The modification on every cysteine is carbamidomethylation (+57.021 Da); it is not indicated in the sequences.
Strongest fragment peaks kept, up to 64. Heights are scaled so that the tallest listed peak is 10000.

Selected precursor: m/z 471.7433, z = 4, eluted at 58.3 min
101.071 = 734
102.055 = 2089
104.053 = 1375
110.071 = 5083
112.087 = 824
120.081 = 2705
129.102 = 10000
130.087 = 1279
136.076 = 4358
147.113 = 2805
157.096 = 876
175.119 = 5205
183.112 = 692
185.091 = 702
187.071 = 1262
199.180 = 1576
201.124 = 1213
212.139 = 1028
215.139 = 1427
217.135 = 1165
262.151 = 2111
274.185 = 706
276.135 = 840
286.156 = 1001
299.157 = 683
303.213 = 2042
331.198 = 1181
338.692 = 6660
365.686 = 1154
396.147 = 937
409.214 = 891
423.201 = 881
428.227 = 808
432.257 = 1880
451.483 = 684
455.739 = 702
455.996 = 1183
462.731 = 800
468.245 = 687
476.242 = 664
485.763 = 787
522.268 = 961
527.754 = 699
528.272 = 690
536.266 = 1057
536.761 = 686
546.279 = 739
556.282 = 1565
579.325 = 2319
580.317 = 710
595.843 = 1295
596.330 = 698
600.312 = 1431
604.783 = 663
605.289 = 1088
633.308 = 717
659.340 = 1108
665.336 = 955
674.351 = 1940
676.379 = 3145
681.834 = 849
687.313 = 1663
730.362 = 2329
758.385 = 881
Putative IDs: {"M[+15.9949]KFVYKEEHPFEKR": "near certain"}
Modifications: oxidation on M1; Molecular formula: C87H130N22O23S; Monoisotopic mass: 1882.9400 Da; Precursor mass error: +2.2 ppm; Share of listed intensity explained: 47%; Bonds covered: 10 of 13; From protein: Gamma-aminobutyric acid receptor-associated protein (GABARAP, O95166); Precursor neutral mass: 1882.944 Da
Peaks accounted for:
102.055 → imm E
104.053 → imm M
110.071 → imm H
112.087 → imm R-NH3
120.081 → imm F
136.076 → imm Y
175.119 → y1
212.139 → b2-CH4SO
276.135 → b2
303.213 → y2
338.692 → y5^2+
423.201 → b3
432.257 → y3
455.739 → precursor-CH4SO^4+
462.731 → b7-H2O^2+
522.268 → b4
527.754 → b8-NH3^2+
536.266 → b8^2+
579.325 → y4
600.312 → y9^2+
604.783 → b9^2+
676.379 → y5
681.834 → y10^2+

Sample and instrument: In terms of species, the sample is from Homo sapiens. Recorded for this sample: strain: primary erythroid progenitor (CFU-E) cells; material: whole cell lysate; clinical group: healthy donor; treatment: unstimulated, growth factor deprived; method: label-free LC-MS/MS, Q Exactive. Digestion of the proteins employed trypsin. Peptide fragmentation: HCD.